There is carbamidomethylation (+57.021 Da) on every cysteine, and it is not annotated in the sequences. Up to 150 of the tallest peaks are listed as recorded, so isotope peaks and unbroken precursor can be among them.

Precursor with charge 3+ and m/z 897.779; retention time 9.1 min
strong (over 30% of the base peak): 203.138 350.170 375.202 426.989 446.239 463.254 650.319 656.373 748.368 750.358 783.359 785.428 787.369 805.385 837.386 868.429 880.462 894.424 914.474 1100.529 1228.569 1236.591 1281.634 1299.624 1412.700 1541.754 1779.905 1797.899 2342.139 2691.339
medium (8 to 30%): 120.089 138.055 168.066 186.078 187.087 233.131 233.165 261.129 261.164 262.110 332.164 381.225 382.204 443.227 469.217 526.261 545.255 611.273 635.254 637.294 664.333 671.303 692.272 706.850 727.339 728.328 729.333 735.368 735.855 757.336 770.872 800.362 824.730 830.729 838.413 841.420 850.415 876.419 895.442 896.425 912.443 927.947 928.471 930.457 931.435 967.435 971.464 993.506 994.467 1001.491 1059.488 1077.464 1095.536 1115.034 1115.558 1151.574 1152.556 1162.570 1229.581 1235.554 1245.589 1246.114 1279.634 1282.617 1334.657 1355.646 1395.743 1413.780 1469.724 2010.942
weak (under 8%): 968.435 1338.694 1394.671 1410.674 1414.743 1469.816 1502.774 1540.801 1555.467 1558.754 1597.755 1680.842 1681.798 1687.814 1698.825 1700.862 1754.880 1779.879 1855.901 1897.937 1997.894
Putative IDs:
  LFNAPIEEGEQAIGAGTVGSSEAIM[Oxidation]LA [99%]
Modified residues: oxidation on M25
Bond coverage: 21 of 26
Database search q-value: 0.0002
Neutral mass: 2690.315 Da
Order not fixed by the main ion series: L1-F2, P5-I6, S21-A23, L26-A27
Annotated peaks: 203.138 -> y(2), 233.165 -> a(2), 261.164 -> b(2), 332.164 -> y(3)-H2O, 350.170 -> y(3), 375.202 -> b(3), 446.239 -> b(4), 463.254 -> y(4), 526.261 -> b(5)-NH3, 656.373 -> b(6), 750.358 -> y(7), 785.428 -> b(7), 837.386 -> y(8), 876.419 -> y(9)-H2O, 894.424 -> y(9), 914.474 -> b(8), 971.464 -> b(9), 993.506 -> y(10), 1100.529 -> b(10), 1151.574 -> y(12), 1228.569 -> b(11), 1229.581 -> b(11) M+1, 1279.634 -> y(14), 1281.634 -> b(12)-H2O, 1282.617 -> b(12)-NH3, 1299.624 -> b(12), 1394.671 -> b(13)-H2O, 1412.700 -> b(13), 1469.724 -> b(14), 1597.755 -> b(16), 1680.842 -> b(17)-H2O, 1681.798 -> b(17)-NH3, 1698.825 -> b(17), 1779.905 -> b(18)-H2O, 1797.899 -> b(18), 2010.942 -> b(21)-H2O, 2342.139 -> b(24)

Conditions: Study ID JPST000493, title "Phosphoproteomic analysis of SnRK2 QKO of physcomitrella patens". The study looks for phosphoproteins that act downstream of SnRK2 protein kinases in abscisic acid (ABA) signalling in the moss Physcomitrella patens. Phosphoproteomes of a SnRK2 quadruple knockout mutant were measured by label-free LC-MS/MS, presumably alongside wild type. Recorded for this sample: organism: Physcomitrella patens. The digesting enzyme was trypsin. The mass spectrometer was TripleTOF 5600.